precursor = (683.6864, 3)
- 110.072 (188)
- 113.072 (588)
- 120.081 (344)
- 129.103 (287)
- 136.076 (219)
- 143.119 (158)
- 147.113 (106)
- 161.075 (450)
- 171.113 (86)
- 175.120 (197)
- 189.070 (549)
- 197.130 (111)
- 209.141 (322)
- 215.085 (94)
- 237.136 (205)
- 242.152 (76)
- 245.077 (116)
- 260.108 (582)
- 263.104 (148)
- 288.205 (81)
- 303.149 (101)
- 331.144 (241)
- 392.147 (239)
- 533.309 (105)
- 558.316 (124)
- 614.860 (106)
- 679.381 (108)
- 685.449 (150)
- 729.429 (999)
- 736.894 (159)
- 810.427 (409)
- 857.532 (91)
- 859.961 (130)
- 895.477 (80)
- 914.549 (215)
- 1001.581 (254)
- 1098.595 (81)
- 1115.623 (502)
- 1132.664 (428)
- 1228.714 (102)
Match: GMAAVFDEINSGKPVTSGLR (very high, 99%)
PTMs: none; Elemental formula: C88H145N25O29S; Calculated monoisotopic mass: 2048.0361 Da; Error: +0.6 ppm; Share of listed intensity explained: 73%; Backbone bonds with an ion: 15 of 19; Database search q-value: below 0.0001; Order not fixed by the main ion series: G1-M2, P14-V15, T16-G18
Peak labels: imm(F) (120.081); internal AV-CO (143.119); a2 (161.075); internal AV (171.113); y1 (175.120); b2 (189.070); internal PV (197.130); internal AAV (242.152); internal DE (245.077); b3 (260.108); internal FD (263.104); y2 (288.205); a4 (303.149); b4 (331.144); internal FDE (392.147); y5 (533.309); y11²⁺ (558.316); y12²⁺ (614.860); y13²⁺ (679.381); y7 (729.429); y14²⁺ (736.894); y15²⁺ (810.427); y8 (857.532); y16²⁺ (859.961); y17²⁺ (895.477); y9 (914.549); y10 (1001.581); y11-NH3 (1098.595); y11 (1115.623); y12 (1228.714)

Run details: Protease: trypsin. Fragment ions were generated by HCD.